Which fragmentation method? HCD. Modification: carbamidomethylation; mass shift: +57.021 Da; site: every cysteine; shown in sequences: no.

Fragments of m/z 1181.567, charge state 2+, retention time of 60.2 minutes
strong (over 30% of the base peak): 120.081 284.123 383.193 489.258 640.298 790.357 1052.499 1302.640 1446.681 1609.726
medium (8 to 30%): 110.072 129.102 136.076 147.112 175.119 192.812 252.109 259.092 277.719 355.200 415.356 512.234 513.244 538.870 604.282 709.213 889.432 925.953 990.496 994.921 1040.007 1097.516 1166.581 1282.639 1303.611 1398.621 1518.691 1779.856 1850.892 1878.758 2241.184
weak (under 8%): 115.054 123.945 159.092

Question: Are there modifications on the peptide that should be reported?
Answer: No, nothing to report.

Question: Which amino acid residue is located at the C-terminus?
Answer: Arginine, symbol R.

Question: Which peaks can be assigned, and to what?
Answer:
mz,ion
110.072,immonium H
136.076,immonium Y
159.092,immonium W
175.119,y1
284.123,b3
355.200,a4
383.193,b4
489.258,y3
512.234,b5
604.282,y4
640.298,b7
790.357,y5
889.432,y6
925.953,y15^2
1040.007,y17^2
1052.499,y7
1097.516,y18^2
1302.640,y9
1446.681,y11
1609.726,y12
1779.856,y14
1850.892,y15

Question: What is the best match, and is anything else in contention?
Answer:
1. PADVEAGLYGSHLYVWDWQR	0.99

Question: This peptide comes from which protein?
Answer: Methanethiol oxidase (SELENBP1, Q13228), residues 216 to 235.

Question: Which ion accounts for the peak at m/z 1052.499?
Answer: At m/z 1052.499 the ion is y7, which denotes the last 7 residues (YVWDWQR), charge 1+.

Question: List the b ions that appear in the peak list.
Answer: b3, b4, b5 and b7.